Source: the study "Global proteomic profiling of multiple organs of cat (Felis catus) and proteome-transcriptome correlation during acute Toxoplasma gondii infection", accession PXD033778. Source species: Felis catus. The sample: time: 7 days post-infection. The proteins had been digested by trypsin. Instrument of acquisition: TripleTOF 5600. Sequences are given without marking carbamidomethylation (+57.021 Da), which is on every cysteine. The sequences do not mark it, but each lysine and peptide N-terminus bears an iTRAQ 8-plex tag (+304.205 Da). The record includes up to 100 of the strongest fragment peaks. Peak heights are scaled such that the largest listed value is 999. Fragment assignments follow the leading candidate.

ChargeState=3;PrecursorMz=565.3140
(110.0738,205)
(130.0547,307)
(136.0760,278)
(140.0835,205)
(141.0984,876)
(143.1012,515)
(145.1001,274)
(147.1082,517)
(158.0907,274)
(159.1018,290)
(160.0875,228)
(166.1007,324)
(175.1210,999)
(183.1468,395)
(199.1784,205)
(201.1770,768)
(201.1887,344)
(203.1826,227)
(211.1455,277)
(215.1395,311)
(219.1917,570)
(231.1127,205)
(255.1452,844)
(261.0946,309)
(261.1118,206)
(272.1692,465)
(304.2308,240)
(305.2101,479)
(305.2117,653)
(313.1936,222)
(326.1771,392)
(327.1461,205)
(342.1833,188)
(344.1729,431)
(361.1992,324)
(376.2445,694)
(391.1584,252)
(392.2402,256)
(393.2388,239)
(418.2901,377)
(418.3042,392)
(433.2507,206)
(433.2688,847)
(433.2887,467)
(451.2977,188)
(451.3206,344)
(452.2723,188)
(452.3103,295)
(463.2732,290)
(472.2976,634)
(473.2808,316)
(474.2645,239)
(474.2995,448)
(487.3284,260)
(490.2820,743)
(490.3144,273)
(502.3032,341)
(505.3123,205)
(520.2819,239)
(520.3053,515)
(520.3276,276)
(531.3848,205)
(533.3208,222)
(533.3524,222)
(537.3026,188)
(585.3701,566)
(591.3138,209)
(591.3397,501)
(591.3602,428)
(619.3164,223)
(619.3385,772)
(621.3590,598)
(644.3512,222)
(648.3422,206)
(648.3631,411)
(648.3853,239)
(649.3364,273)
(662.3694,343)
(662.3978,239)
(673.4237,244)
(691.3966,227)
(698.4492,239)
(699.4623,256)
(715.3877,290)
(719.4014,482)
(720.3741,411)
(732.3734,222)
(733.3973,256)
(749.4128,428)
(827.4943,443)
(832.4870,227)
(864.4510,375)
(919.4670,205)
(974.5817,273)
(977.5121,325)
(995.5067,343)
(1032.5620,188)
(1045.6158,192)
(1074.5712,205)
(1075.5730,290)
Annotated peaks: 175.1210 y1; 255.1452 y2-NH3; 305.2117 whole tag; 520.3053 b2; 591.3397 b3; 272.1692 y2; 662.3694 b4; 715.3877 y6; 158.0907 y1-NH3; 832.4870 b6; 644.3512 y5; 919.4670 y8; 1032.5620 y9
Best candidate: TNAALGFAQMLPR - 0.90
Theoretical neutral mass: 1692.9288 Da
Protein: AAA+ ATPase domain-containing protein (SPG7, A0ABI7VR25)
Protein positions: 619-631
Taxon: Felis catus